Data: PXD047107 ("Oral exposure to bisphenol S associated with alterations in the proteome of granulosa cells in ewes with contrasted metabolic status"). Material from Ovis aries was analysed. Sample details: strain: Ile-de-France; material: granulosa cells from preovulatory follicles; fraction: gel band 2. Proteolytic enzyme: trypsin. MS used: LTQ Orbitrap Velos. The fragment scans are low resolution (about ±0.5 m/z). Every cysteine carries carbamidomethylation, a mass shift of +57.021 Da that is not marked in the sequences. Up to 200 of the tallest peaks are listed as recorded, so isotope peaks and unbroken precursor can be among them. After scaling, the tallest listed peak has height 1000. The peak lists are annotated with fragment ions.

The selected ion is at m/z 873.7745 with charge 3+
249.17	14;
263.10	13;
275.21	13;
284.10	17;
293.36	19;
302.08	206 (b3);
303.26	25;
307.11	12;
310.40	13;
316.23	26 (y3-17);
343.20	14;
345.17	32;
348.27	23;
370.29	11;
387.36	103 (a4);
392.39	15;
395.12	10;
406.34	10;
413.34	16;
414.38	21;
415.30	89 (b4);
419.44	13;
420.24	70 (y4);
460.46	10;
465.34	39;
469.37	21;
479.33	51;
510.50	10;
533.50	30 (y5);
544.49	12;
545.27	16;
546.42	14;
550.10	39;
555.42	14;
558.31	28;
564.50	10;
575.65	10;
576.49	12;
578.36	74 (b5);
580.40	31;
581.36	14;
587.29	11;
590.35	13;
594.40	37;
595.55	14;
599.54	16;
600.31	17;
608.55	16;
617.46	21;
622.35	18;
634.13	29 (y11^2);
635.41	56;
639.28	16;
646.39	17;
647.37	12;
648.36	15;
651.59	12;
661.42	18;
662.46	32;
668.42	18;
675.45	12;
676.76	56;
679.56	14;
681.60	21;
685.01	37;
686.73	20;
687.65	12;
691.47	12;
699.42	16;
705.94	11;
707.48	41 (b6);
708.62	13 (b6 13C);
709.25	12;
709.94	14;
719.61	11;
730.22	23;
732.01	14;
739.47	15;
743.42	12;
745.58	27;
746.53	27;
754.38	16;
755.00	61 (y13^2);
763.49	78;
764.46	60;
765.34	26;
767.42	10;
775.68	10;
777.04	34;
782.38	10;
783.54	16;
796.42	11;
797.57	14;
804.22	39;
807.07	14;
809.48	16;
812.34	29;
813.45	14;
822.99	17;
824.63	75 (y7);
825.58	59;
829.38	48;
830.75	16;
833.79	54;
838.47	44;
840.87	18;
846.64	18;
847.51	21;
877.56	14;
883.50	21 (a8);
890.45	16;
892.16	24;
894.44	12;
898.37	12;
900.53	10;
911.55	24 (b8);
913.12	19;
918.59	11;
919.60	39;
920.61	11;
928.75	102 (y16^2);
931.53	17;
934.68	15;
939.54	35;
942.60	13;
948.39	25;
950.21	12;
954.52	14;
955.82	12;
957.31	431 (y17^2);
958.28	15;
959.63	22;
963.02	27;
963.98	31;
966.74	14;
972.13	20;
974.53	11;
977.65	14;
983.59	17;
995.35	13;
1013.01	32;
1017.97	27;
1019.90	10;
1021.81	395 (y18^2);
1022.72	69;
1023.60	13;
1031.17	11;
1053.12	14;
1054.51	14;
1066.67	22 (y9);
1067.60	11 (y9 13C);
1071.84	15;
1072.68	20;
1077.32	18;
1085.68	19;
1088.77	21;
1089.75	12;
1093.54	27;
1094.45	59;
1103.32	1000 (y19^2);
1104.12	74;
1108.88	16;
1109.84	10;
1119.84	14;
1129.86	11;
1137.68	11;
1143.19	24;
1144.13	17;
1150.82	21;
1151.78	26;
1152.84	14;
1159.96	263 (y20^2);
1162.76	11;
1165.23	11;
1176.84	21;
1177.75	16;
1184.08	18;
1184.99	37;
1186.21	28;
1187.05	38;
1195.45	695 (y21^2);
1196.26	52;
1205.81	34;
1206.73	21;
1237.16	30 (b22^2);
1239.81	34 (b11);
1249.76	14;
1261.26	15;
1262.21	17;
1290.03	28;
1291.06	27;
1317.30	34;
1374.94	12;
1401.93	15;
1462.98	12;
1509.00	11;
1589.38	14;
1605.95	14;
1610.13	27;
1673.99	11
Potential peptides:
1. VMAIYEGFTVQNEANKYQLSVSK (99%)
Calculated mass: 2618.3050 Da
Error: -1.3 ppm
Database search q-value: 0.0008
Neutral mass: 2618.302 Da